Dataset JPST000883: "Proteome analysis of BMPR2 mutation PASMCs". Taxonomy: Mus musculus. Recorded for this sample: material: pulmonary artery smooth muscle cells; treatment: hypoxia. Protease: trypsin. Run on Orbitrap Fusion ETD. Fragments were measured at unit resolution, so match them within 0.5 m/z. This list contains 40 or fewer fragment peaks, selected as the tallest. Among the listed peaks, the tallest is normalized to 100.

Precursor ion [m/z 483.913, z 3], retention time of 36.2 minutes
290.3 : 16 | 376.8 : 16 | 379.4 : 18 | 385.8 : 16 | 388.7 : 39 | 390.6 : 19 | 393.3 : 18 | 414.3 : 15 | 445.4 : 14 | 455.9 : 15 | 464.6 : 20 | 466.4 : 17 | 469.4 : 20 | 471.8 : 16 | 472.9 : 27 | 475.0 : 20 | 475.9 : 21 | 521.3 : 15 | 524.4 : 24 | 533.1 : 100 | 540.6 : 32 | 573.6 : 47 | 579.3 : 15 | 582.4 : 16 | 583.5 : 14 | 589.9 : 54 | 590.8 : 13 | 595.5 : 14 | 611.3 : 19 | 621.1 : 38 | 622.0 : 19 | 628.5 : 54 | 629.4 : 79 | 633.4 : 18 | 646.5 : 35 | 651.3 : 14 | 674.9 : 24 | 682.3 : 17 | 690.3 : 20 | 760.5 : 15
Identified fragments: y9 2+ 533.1; y10 2+ 589.9; y11 2+ 646.5; y12 2+ 674.9; y8 2+ 469.4; b9 2+ 466.4
Suggested sequence: TGLLQSMEAEKDK
Chance of being right: 98%
PTMs: none | Bond coverage: 6 of 12 | Protein's organism: Mus musculus